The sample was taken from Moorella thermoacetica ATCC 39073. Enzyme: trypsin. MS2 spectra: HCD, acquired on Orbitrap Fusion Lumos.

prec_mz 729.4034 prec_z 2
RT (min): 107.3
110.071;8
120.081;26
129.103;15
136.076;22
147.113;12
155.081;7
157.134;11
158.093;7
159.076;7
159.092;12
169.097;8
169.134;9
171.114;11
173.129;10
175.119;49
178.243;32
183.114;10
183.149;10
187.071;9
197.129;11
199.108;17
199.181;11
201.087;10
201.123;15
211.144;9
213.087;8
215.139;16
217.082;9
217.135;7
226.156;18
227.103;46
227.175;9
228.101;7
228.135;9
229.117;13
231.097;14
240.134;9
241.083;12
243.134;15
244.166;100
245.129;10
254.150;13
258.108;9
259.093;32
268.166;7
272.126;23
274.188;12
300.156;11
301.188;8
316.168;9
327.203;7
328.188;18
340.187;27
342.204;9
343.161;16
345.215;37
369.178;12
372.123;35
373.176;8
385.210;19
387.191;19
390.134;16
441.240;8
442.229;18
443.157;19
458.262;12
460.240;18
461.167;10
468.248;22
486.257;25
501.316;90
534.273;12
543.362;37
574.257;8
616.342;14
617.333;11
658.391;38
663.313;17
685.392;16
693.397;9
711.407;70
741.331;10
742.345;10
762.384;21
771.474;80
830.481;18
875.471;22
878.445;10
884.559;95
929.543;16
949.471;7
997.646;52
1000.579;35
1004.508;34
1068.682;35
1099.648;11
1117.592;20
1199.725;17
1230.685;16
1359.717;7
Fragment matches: 884.559: y8+ | 771.474: y7+ | 997.646: y9+ | 175.119: y1+ | 658.391: y6+ | 543.362: y5+ | 1068.682: y10+ | 372.123: b3-H2O+ | 259.093: b2+ | 443.157: b4-H2O+ | 1199.725: y11+ | 390.134: b3+ | 231.097: a2+ | 241.083: b2-H2O+ | 300.156: internal-DLA | 461.167: b4+ | 316.168: internal-MAL | 342.204: internal-LLD | 574.257: b5+ | 158.093: y1-NH3+
ID: EEMALLLDLALAR
Match probability: 0.99
Modified residues: none | Elemental formula: C64H112N16O20S | Share of listed intensity explained: 30% | Measured neutral mass: 1456.792 Da